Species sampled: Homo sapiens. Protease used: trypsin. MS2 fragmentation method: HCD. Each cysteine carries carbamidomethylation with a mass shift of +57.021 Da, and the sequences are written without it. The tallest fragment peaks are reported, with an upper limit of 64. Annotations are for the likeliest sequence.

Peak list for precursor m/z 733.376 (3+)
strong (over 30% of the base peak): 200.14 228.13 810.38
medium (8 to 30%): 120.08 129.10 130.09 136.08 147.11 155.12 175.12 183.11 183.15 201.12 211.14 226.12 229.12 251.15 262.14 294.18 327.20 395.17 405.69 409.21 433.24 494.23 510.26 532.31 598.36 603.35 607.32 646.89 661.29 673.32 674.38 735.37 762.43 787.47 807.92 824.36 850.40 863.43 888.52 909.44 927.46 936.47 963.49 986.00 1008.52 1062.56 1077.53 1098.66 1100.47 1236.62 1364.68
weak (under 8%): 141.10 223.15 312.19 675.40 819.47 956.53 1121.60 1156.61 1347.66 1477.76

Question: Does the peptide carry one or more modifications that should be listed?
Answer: Yes. Mods: deamidation on N17.

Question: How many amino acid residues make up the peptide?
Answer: 18 amino acid residues.

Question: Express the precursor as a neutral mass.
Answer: From (m/z − 1.00728) × 3 we get 2197.106 Da.

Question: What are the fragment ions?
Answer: 147.11 [y1]; 262.14 [y2]; 409.21 [y3]; 510.26 [y4]; 673.32 [y5]; 810.38 [y6]; 405.69 [y6++]; 909.44 [y7]; 1008.52 [y8]; 1121.60 [y9]; 1236.62 [y10]; 1364.68 [y11]; 1477.76 [y12]; 807.92 [y13++]; 936.47 [y15++]; 986.00 [y16++]; 228.13 [b2]; 327.20 [b3]; 1077.53 [b9]; 129.10 [y1-H2O]; 130.09 [y1-NH3]; 1347.66 [y11-NH3]; 863.43 [y14-NH3++]; 927.46 [y15-H2O++]; 200.14 [a2]; 201.12 [int(VE-CO)]; 223.15 [int(HI-CO)]; 229.12 [int(VE)]; 251.15 [int(HI)]; 395.17 [int(EQH)]; 494.23 [int(VEQH)]; 120.08 [immonium F]; 136.08 [immonium Y]

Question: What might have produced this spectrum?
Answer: NLVEQHIQDIVVHYTFN(+0.98)K [99%]

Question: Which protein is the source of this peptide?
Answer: Dolichyl-diphosphooligosaccharide--protein glycosyltransferase subunit 1 (RPN1, P04843), residues 415 to 432.

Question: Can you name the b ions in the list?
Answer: b2, b3 and b9.